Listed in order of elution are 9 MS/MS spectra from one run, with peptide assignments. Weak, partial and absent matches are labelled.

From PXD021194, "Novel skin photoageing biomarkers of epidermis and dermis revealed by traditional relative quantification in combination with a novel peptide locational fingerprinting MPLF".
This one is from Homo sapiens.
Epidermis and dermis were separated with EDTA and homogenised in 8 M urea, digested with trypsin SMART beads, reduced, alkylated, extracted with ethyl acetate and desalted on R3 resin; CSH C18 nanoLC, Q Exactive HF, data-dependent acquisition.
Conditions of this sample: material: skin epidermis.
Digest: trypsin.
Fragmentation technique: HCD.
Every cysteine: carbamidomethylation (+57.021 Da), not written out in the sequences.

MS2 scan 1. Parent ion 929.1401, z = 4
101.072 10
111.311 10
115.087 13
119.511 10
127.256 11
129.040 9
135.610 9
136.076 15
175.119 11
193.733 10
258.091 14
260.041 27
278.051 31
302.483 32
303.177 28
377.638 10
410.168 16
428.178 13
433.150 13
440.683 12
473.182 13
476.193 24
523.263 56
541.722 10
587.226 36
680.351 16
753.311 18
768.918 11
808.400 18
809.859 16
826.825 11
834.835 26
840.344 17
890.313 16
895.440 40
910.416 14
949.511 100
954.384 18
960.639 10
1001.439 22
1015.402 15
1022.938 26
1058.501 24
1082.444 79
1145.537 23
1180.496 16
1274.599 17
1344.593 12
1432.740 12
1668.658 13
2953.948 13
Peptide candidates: {"GGQGHGCVSGGQPSGCGQPESNPCSQSYSQ(deam)RGYGAR with an M+1 precursor": "90%"}
Share of listed intensity explained: 49%
Bond coverage: 12 of 35
From protein: Filaggrin-2 (FLG2, Q5D862)
Residues: 323-358
Ions assigned: 175.119: y1; 303.177: y3; 523.263: y5; 808.400: y7; 895.440: y8; 1058.501: y9; 1145.537: y10; 1022.938: y18 2+; 753.311: b8; 840.344: b9; 954.384: b11; 1082.444: b12; 541.722: b12 2+; 1668.658: b18; 834.835: b18 2+; 258.091: PC internal; 428.178: PESN internal; 473.182: PCSQ internal; 587.226: PSGCGQ internal; 101.072: imm. Q; 136.076: imm. Y

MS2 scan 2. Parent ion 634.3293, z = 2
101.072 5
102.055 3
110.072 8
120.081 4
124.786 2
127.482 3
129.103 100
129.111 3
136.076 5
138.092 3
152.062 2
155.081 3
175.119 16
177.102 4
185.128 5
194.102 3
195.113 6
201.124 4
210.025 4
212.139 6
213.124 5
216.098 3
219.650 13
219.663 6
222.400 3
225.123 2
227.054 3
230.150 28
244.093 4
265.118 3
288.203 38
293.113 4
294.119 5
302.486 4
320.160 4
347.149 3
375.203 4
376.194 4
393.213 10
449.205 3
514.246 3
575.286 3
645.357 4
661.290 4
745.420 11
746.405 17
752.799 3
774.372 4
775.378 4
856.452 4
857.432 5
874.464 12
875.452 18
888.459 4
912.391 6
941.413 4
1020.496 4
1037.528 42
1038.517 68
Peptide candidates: {"TKYETELS(fo)LR": "80%"}
Ions assigned: 175.119: y1; 288.203: y2; 645.357: y5; 746.405: y6; 875.452: y7; 1038.517: y8; 230.150: b2; 393.213: b3; 857.432: y7-H2O; 1020.496: y8-H2O; 212.139: b2-H2O; 213.124: b2-NH3; 375.203: b3-H2O; 265.118: YE-CO internal; 293.113: YE internal; 102.055: imm. E; 136.076: imm. Y

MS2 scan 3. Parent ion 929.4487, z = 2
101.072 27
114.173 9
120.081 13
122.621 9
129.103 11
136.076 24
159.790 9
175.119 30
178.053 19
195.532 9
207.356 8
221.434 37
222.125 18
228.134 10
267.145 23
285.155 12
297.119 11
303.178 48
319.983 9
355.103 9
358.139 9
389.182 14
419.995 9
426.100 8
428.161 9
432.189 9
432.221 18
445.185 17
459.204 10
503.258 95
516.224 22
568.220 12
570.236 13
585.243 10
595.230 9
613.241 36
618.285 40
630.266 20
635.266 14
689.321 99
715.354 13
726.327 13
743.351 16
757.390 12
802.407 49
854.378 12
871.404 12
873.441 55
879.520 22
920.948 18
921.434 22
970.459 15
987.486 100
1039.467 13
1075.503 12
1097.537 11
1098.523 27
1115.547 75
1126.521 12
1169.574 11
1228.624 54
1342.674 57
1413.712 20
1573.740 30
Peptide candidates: {"(fo)-KQCANLQNAIADAEQR": "80%", "K(fo)QCANLQNAIADAEQR": "5%"}
Too few site-determining ions to place the modification firmly.
From protein: Keratin, type II cytoskeletal 5 (KRT5, P13647)
Residues: 405-420
Ions assigned under the best match: 175.119: y1; 303.178: y2; 432.221: y3; 503.258: y4; 618.285: y5; 689.321: y6; 802.407: y7; 873.441: y8; 987.486: y9; 1115.547: y10; 1228.624: y11; 1342.674: y12; 1413.712: y13; 1573.740: y14; 285.155: b2; 445.185: b3; 516.224: b4; 630.266: b5; 743.351: b6; 871.404: b7; 1169.574: b10; 970.459: y9-NH3; 1097.537: y10-H2O; 1098.523: y10-NH3; 267.145: b2-H2O; 428.161: b3-NH3; 613.241: b5-NH3; 726.327: b6-NH3; 854.378: b7-NH3; 1039.467: b9-NH3; 129.103: a1; 715.354: a6; 228.134: NL internal; 459.204: CANL internal; 101.072: imm. Q

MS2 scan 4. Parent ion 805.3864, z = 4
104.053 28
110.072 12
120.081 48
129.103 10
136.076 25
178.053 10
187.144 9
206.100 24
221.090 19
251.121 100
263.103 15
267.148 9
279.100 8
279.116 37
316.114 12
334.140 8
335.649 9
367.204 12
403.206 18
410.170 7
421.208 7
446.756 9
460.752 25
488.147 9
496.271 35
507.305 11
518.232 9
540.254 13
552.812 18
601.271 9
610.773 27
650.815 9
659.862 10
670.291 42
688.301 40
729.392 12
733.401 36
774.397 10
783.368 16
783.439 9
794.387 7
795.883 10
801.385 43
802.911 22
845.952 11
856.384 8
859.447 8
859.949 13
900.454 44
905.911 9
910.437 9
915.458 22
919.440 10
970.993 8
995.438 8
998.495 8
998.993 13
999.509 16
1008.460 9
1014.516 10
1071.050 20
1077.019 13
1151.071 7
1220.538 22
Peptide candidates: {"TLVRPSEHALVDNDGLYDPDCDPEGRFK with an M+3 precursor": "90%"}
Share of listed intensity explained: 36%
Bond coverage: 12 of 27
From protein: Tumor-associated calcium signal transducer 2 (TACSTD2, P09758)
Residues: 88-115
Ions assigned: 507.305: y4; 733.401: y6; 367.204: y6 2+; 1008.460: y8; 1220.538: y10; 610.773: y10 2+; 783.439: b7; 460.752: b8 2+; 496.271: b9 2+; 552.812: b10 2+; 659.862: b12 2+; 774.397: b14 2+; 802.911: b15 2+; 859.447: b16 2+; 998.495: b18 2+; 129.103: y1-H2O; 794.387: b15-NH3 2+; 187.144: a2; 488.147: DPDC internal; 110.072: imm. H; 120.081: imm. F; 136.076: imm. Y; 859.949: b16 2+ isotope; 998.993: b18 2+ isotope

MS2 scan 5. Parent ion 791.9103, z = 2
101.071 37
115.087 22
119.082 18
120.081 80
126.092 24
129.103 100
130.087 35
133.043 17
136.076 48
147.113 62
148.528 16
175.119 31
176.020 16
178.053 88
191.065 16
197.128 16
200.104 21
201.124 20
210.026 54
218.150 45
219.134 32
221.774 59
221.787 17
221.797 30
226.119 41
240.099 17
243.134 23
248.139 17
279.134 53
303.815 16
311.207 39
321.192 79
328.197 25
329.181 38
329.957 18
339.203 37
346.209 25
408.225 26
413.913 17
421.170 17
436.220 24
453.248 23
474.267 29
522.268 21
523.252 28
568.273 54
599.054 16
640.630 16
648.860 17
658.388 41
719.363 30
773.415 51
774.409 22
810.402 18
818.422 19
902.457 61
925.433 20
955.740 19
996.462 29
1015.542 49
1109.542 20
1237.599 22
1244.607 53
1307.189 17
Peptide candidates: {"N(-nh3)KLNDLEDALQQAK": "75%"}
Ions assigned: 147.113: y1; 218.150: y2; 346.209: y3; 474.267: y4; 658.388: y6; 773.415: y7; 902.457: y8; 1015.542: y9; 1244.607: y11; 226.119: b2; 339.203: b3; 453.248: b4; 568.273: b5; 810.402: b7; 925.433: b8; 996.462: b9; 1109.542: b10; 1237.599: b11; 129.103: y1-H2O; 130.087: y1-NH3; 201.124: y2-NH3; 328.197: y3-H2O; 329.181: y3-NH3; 321.192: b3-H2O; 436.220: b4-NH3; 311.207: a3; 200.104: QA internal; 243.134: LE internal; 101.071: imm. Q

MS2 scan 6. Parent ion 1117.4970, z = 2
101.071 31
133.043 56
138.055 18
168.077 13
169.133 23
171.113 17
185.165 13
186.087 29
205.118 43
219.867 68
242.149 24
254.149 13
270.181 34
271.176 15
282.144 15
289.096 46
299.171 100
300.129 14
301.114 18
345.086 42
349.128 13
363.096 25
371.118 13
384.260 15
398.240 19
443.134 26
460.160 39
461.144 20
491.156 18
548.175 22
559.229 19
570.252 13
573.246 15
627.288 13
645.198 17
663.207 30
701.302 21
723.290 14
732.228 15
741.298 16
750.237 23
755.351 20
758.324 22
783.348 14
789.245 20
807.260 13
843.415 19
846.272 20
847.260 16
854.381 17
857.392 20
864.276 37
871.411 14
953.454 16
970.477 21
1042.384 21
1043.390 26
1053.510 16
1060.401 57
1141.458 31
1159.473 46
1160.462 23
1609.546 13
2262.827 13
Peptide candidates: {"DSCQGDSGGPVVCNGQLQGIVS": "90%"}
Precursor mass error: +2.5 ppm
Share of listed intensity explained: 56%
Bond coverage: 10 of 21
Ions assigned: 205.118: y2; 363.096: b3; 491.156: b4; 548.175: b5; 663.207: b6; 750.237: b7; 807.260: b8; 864.276: b9; 1060.401: b11; 1159.473: b12; 345.086: b3-H2O; 645.198: b6-H2O; 732.228: b7-H2O; 789.245: b8-H2O; 846.272: b9-H2O; 847.260: b9-NH3; 1042.384: b11-H2O; 1141.458: b12-H2O; 254.149: GPV internal; 270.181: GIV internal; 299.171: GQL internal; 300.129: NGQ internal; 301.114: QGD internal; 398.240: QGIV internal; 460.160: CNGQ internal; 461.144: CQGD internal; 101.071: imm. Q; 133.043: imm. C(cam); 1043.390: b11-H2O isotope

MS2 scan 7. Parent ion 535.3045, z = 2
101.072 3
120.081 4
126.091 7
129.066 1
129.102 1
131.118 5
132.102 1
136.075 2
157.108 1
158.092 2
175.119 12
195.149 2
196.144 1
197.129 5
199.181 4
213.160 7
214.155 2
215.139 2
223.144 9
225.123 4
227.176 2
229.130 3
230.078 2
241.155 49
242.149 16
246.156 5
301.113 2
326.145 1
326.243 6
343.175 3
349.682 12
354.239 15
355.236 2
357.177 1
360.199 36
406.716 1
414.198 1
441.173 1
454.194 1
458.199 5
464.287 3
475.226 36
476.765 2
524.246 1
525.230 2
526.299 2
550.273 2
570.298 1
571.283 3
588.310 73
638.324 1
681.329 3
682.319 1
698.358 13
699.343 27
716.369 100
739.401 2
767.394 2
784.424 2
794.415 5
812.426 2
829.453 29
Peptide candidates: {"(fo)-IVLQIDNAR": "90%"}
Precursor mass error: +1.6 ppm
Share of listed intensity explained: 87%
Bond coverage: 7 of 8
Ions assigned: 175.119: y1; 246.156: y2; 360.199: y3; 475.226: y4; 588.310: y5; 716.369: y6; 829.453: y7; 241.155: b2; 354.239: b3; 157.108: y1-H2O; 158.092: y1-NH3; 229.130: y2-NH3; 343.175: y3-NH3; 458.199: y4-NH3; 570.298: y5-H2O; 571.283: y5-NH3; 698.358: y6-H2O; 699.343: y6-NH3; 349.682: y6-H2O 2+; 812.426: y7-NH3; 406.716: y7-NH3 2+; 223.144: b2-H2O; 464.287: b4-H2O; 213.160: a2; 326.243: a3; 526.299: parent-H2O 2+; 214.155: LQ-CO internal; 230.078: DN internal; 242.149: LQ internal; 301.113: DNA internal; 355.236: LQI internal; 357.177: QID internal; 414.198: IDNA internal; 101.072: imm. Q

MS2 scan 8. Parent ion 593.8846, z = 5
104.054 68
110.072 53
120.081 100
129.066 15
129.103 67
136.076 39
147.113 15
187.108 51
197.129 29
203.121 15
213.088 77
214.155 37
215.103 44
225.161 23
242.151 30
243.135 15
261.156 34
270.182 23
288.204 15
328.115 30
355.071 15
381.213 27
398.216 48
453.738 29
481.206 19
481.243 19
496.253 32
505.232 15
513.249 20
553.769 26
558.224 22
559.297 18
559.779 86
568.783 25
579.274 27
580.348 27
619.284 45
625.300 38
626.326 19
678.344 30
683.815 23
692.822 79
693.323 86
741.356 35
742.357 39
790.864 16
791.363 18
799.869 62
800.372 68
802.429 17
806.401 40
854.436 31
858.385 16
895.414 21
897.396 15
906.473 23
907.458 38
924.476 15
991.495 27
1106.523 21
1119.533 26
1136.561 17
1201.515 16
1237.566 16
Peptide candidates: {"QILKNPDDPDMVDVFMDHLDIDHNK with an M+1 precursor": "99%"}
Share of listed intensity explained: 78%
Bond coverage: 15 of 24
From protein: Filaggrin (FLG, P20930)
Residues: 43-67
Ions assigned: 147.113: y1; 261.156: y2; 398.216: y3; 626.326: y5; 741.356: y6; 854.436: y7; 991.495: y8; 496.253: y8 2+; 1106.523: y9; 553.769: y9 2+; 1237.566: y10; 619.284: y10 2+; 692.822: y11 2+; 742.357: y12 2+; 799.869: y13 2+; 242.151: b2; 924.476: b8; 1136.561: b10; 568.783: b10 2+; 129.103: y1-H2O; 683.815: y11-H2O 2+; 790.864: y13-H2O 2+; 791.363: y13-NH3 2+; 580.348: b5-NH3; 906.473: b8-H2O; 907.458: b8-NH3; 453.738: b8-H2O 2+; 1119.533: b10-NH3; 559.779: b10-H2O 2+; 625.300: b11-H2O 2+; 214.155: a2; 187.108: VD-CO internal; 213.088: PD internal; 215.103: VD internal; 328.115: PDD internal; 481.206: DHLD internal; 558.224: PDMVD internal; 104.054: imm. M; 110.072: imm. H; 120.081: imm. F; 693.323: y11 2+ isotope; 800.372: y13 2+ isotope

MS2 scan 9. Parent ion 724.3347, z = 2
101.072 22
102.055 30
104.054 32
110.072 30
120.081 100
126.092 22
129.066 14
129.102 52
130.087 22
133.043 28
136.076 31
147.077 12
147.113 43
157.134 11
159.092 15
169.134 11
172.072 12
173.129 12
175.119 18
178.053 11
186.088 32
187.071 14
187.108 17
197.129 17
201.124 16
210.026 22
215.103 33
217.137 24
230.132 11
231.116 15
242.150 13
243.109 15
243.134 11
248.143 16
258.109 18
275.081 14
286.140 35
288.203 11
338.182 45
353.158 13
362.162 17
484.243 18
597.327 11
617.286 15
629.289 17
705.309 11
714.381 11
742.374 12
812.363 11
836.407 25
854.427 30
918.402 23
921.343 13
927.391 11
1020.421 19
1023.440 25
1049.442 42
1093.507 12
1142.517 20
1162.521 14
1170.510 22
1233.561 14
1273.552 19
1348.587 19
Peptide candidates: {"VDALMDEINFMK plus a sodium ion in place of a proton (+21.982 Da), site not determined": "90%"}
From protein: Keratin, type II cytoskeletal 5 (KRT5, P13647)
Residues: 293-304
Ions assigned: 147.113: y1; 918.402: y7; 1049.442: y8; 1162.521: y9; 1233.561: y10; 617.286: y10 2+; 1348.587: y11; 215.103: b2; 286.140: b3; 1023.440: b9; 1170.510: b10; 129.102: y1-H2O; 130.087: y1-NH3; 187.108: a2; 1142.517: a10; 104.054: imm. M; 120.081: imm. F